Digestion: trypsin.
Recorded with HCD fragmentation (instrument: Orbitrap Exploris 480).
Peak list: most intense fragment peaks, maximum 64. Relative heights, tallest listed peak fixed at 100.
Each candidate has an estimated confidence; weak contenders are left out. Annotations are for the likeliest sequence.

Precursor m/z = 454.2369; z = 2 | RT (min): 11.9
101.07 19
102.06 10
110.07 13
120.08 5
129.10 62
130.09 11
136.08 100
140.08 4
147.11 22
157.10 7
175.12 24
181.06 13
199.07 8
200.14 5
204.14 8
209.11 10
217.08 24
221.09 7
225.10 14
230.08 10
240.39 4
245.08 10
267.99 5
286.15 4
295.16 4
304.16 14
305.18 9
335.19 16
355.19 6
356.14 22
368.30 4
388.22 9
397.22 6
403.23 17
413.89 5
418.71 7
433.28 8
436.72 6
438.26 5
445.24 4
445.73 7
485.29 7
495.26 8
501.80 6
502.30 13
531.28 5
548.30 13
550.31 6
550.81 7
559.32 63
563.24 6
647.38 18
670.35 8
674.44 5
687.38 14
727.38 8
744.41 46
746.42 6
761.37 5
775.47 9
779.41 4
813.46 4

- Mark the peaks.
  175.12  y1
304.16  y2
403.23  y3
502.30  y4
559.32  y5
687.38  y6
744.41  y7
221.09  b2
286.15  y2-H2O
670.35  y6-NH3
335.19  y6-H2O++
727.38  y7-NH3
445.24  prec-H2O++
445.73  prec-NH3++
129.10  internal-GV-CO
157.10  internal-GV
101.07  imm Q
102.06  imm E
136.08  imm Y

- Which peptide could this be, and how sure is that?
  YGQGVVER
ID confidence: 0.99

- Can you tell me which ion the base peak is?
  For m/z 136.08, the assignment is imm Y: the immonium ion of tyrosine.